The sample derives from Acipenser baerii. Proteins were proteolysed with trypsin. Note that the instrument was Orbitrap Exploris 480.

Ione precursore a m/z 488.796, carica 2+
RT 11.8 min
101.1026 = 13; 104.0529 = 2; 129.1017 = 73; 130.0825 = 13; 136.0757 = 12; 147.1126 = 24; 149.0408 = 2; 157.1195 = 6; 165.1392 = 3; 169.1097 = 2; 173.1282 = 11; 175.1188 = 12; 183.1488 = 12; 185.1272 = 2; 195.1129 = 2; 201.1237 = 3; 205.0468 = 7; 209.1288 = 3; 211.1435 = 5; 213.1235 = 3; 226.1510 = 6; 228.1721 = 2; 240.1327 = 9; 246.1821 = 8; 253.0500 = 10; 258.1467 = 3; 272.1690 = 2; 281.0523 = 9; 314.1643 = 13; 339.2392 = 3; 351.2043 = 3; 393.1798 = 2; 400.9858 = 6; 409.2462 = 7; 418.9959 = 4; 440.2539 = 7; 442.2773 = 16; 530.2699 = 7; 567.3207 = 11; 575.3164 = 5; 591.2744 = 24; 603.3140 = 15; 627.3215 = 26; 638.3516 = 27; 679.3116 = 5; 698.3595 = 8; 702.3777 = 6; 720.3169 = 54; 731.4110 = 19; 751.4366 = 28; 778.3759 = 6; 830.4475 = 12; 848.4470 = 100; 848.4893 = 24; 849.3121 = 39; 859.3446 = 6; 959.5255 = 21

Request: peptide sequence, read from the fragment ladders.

In neutral form, the 2+ precursor at m/z 488.796 has a mass of 975.577 Da.

y ladder, read from the C-terminal end, beginning with water plus a proton (19.018):
y1 147.1126: +128.0948 = K
y2 246.1821: +99.0695 = V
y3 409.2462: +163.0641 = Y
y5 567.3207: +158.0745 = a gap consistent with A + S, or G + T
y6 638.3516: +71.0309 = A
y7 751.4366: +113.0850 = L/I
y8 848.4893: +97.0527 = P
Between the last y ion and the whole peptide (MH+): 128.10 = K

b ions: N-terminus first, starting mass one proton (1.007):
b 339.2392: +338.2319 = residues not identified by this step
b 731.4110: +392.1718 = residues not identified by this step
Delta (MH+ - H2O - last b): 227.16 = a gap consistent with K + V

So far the sequence reads KPLA{158.0745}YVK, with masses in place of the unread parts. Read L as L or I.

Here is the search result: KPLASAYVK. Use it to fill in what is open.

158.0745: SA, 158.069 by calculation
The whole peptide comes to 975.575 Da, against 975.577 measured.

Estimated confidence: very high, 99%
Assigned peaks:
129.1017 → y(1)-H2O+
136.0757 → Imm-Y
147.1126 → y(1)+
209.1288 → b(2)-NH3+
228.1721 → y(2)-H2O+
246.1821 → y(2)+
339.2392 → b(3)+
393.1798 → internal ASAY
409.2462 → y(3)+
440.2539 → internal PLASA
567.3207 → y(5)+
603.3140 → internal PLASAY
638.3516 → y(6)+
731.4110 → b(7)+
751.4366 → y(7)+
848.4893 → y(8)+